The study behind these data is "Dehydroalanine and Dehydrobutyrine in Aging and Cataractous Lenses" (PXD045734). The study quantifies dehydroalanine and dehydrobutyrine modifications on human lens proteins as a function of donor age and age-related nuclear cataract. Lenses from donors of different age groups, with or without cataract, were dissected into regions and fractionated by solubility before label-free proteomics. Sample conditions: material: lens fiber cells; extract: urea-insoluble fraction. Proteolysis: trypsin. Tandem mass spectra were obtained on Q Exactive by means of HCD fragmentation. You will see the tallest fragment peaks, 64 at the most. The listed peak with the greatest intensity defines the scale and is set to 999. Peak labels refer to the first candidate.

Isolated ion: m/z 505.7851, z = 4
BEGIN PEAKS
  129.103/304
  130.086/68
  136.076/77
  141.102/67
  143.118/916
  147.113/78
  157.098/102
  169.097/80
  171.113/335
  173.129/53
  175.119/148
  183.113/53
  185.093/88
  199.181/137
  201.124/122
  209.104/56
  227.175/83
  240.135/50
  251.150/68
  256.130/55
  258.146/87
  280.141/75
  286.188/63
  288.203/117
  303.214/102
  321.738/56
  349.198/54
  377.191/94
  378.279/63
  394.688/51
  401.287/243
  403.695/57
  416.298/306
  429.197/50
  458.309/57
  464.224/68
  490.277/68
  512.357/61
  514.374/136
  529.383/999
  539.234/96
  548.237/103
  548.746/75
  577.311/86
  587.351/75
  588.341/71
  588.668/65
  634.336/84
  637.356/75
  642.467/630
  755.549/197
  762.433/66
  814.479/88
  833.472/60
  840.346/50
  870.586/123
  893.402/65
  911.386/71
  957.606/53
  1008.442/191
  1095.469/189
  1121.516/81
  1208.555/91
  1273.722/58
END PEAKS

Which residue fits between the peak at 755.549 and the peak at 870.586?
The difference is 115.037, which corresponds to aspartate (D), residue mass 115.027.

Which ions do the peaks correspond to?
y1 +K at 147.113, y2 +R at 303.214, y3 +I at 416.298, y4 +L at 529.383, y5 +I at 642.467, y5(2+) at 321.738, y6 +L at 755.549, y6(2+) at 378.279, y7 +D at 870.586, y8 +S at 957.606, y12 at 1273.722, y12(2+) at 637.356, y14(2+) +HL at 762.433, y16(2+) +AA at 833.472, b2 +GL at 171.113, b3 +S at 258.146, b7 at 634.336, y1-H2O at 129.103, y1-NH3 at 130.086, y2-NH3 at 286.188, y4-NH3 at 512.357, b3-H2O at 240.135, a2 at 143.118, PA-CO internal at 141.102, SP-CO internal at 157.098, PA internal at 169.097, LS-CO internal at 173.129, LS-H2O internal at 183.113, SP internal at 185.093, LI-CO internal at 199.181, LS internal at 201.124, AH internal at 209.104, LI internal at 227.175, HL internal at 251.150, SPA internal at 256.130, AAH internal at 280.141, PAAH internal at 377.191, PAAHL internal at 490.277

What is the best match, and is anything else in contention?
* GLSPAAHLGDGSSDLILIRK	very high, 99%

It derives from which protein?
Ceramide kinase (CERK, Q8TCT0), residues 406 to 425.